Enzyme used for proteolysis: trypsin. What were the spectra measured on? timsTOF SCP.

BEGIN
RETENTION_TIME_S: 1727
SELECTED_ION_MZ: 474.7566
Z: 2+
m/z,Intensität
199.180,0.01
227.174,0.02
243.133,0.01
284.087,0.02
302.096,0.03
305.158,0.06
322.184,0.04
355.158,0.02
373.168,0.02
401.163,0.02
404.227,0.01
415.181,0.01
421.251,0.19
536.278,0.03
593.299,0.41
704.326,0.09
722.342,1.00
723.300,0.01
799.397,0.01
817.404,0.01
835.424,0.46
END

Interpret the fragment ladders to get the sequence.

The precursor ion (m/z 474.7566, charge 2+) has a neutral mass of 947.499 Da.

The y ladder begins at 19.018 (water plus a proton) and is read from the C-terminus:
y2 322.184: +303.166 = a gap that fits F + R (order open)
y3 421.251: +99.067 = V
y4 536.278: +115.027 = D
y5 593.299: +57.021 = G
y6 722.342: +129.043 = E
y7 835.424: +113.082 = L/I
What is left from the last y ion to MH+: 113.08 = L/I

The steps fix LLEGDV<gap 303.166>, where a mass stands for residues that they leave open. L stands for leucine or isoleucine, which have the same mass.

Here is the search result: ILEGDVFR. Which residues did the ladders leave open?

The gap of 303.166 is FR, calculated 303.170.
Calculated mass 947.508 Da; observed 947.499 Da.

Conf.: near certain
Peak identities:
- a2, 199.180
- b2, 227.174
- internal LE, 243.133
- internal EGD-H2O, 284.087
- internal EGD, 302.096
- y2-NH3, 305.158
- y2, 322.184
- internal EGDV, 401.163
- y3-NH3, 404.227
- internal LEGD, 415.181
- y3, 421.251
- y4, 536.278
- y5, 593.299
- y6-H2O, 704.326
- y6, 722.342
- y7, 835.424